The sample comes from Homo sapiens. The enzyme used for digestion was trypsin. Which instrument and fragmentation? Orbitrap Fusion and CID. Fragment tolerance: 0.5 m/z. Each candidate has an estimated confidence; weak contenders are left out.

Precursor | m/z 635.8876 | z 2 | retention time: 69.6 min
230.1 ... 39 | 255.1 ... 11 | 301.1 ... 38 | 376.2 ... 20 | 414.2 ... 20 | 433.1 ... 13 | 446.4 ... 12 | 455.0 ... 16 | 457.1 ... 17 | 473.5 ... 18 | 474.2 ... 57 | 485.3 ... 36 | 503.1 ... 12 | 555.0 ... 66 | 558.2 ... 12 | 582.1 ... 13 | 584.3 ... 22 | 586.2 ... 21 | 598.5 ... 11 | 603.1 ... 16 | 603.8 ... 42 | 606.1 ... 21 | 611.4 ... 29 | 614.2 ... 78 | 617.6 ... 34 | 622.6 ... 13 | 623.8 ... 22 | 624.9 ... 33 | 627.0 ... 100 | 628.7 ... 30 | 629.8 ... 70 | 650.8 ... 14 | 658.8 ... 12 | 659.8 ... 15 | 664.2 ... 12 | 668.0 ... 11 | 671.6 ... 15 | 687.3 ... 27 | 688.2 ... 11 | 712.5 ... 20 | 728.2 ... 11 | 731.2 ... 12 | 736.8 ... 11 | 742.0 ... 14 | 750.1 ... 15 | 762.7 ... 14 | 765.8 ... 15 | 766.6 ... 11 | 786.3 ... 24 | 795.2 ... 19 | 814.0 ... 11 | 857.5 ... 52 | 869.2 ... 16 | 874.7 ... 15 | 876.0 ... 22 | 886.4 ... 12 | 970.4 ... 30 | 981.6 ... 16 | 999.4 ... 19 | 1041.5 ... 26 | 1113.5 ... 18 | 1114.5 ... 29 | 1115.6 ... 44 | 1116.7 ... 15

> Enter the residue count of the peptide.
11 residues long.

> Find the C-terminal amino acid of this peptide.
R, arginine.

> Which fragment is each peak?
687.3 y7, 786.3 y8, 857.5 y9, 970.4 y10, 301.1 b1, 414.2 b2, 485.3 b3, 584.3 b4, 886.4 b8, 999.4 b9, 255.1 y2-NH3, 981.6 b9-H2O, 627.0 p-H2O 2+, 688.2 y7 13C

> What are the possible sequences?
[+229.1629]-ALAVSGGTLPR
Estimated confidence: near certain
Competing matches: n/a